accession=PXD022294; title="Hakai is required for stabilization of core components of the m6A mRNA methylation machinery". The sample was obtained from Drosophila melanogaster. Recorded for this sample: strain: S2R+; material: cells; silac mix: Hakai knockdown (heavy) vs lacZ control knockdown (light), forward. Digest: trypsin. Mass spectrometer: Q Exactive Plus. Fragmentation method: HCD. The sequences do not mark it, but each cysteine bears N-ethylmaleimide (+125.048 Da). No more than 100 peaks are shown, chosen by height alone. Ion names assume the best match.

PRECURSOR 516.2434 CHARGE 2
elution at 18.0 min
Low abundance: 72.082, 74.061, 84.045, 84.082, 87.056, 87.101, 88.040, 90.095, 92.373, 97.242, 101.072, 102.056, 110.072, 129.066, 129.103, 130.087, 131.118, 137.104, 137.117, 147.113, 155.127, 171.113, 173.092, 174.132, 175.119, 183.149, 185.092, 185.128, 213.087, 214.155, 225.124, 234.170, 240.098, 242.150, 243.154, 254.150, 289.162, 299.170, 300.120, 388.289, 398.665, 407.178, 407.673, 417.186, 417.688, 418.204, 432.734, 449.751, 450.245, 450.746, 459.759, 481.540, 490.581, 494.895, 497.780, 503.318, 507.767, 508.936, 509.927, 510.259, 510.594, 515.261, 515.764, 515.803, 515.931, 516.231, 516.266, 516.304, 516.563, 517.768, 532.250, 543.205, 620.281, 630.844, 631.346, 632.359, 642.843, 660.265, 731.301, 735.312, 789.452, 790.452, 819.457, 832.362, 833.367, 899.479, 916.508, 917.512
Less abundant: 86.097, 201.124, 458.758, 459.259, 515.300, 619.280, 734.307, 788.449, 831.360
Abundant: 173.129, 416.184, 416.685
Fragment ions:
84.045  E-H2O immonium
86.097  L/I immonium
87.056  N immonium
87.101  L/I immonium+i
88.040  D immonium
102.056  E immonium
173.129  a2
174.132  a2+i
175.119  y1
185.092  PD-CO internal
201.124  b2
213.087  PD internal
289.162  y2
300.120  PDS internal
407.178  y7-H2O²⁺
407.673  y7-NH3²⁺
416.184  y7²⁺
416.685  y7²⁺+i
417.186  y7²⁺+2i
417.688  y7²⁺+3i
418.204  y3
532.250  y4
543.205  PDSNE internal
619.280  y5
620.281  y5+i
734.307  y6
735.312  y6+i
831.360  y7
832.362  y7+i
833.367  y7+2i
Peptide candidates:
  SLPDSNENR	99%
Modified residues: none
Molecular formula: C40H66N14O18
Precursor mass error: +4.2 ppm
Share of listed intensity explained: 62%
Bonds covered: 7 of 8
Protein: LD44506p (Tbc1d22, Q95RC5)
Location: 186-194
Protein's organism: Drosophila melanogaster
Neutral mass: 1030.472 Da